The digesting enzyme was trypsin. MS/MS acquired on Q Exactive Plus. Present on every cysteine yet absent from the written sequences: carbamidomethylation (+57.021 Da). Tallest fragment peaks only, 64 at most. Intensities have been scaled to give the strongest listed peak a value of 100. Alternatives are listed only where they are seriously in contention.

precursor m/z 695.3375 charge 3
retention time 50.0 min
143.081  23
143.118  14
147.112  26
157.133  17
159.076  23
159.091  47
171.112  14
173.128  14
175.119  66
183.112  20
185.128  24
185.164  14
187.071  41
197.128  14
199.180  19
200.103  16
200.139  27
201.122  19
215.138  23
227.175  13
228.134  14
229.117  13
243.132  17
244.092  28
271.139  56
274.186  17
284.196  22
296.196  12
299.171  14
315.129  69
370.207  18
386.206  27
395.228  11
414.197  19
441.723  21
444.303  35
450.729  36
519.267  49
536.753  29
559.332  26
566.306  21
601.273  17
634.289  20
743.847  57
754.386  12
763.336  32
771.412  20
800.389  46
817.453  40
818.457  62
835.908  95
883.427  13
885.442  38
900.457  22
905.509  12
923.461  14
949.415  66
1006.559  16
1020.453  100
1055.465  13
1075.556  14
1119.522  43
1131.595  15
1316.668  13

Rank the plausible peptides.
ADQVALVWEGDEPDDIRR, probability 99%

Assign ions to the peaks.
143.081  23 [unassigned]
143.118  14 [internal-VA-CO]
147.112  26 [unassigned]
157.133  17 [internal-AL-CO]
159.076  23 [a2]
159.091  47 [imm W]
171.112  14 [internal-VA]
173.128  14 [unassigned]
175.119  66 [y1]
183.112  20 [unassigned]
185.128  24 [internal-AL]
185.164  14 [unassigned]
187.071  41 [b2]
197.128  14 [unassigned]
199.180  19 [unassigned]
200.103  16 [unassigned]
200.139  27 [internal-QV-CO]
201.122  19 [internal-DI-CO]
215.138  23 [unassigned]
227.175  13 [unassigned]
228.134  14 [internal-QV]
229.117  13 [internal-DI]
243.132  17 [unassigned]
244.092  28 [internal-DQ]
271.139  56 [unassigned]
274.186  17 [unassigned]
284.196  22 [internal-VAL]
296.196  12 [unassigned]
299.171  14 [internal-QVA]
315.129  69 [b3]
370.207  18 [unassigned]
386.206  27 [y6++]
395.228  11 [unassigned]
414.197  19 [b4]
441.723  21 [y7-H2O++]
444.303  35 [y3]
450.729  36 [y7++]
519.267  49 [unassigned]
536.753  29 [y9++]
559.332  26 [y4]
566.306  21 [unassigned]
601.273  17 [y10++]
634.289  20 [unassigned]
743.847  57 [y12++]
754.386  12 [y6-NH3]
763.336  32 [unassigned]
771.412  20 [y6]
800.389  46 [y13++]
817.453  40 [unassigned]
818.457  62 [unassigned]
835.908  95 [y14++]
883.427  13 [y7-NH3]
885.442  38 [y15++]
900.457  22 [y7]
905.509  12 [unassigned]
923.461  14 [unassigned]
949.415  66 [unassigned]
1006.559  16 [unassigned]
1020.453  100 [unassigned]
1055.465  13 [y9-NH3]
1075.556  14 [unassigned]
1119.522  43 [unassigned]
1131.595  15 [unassigned]
1316.668  13 [unassigned]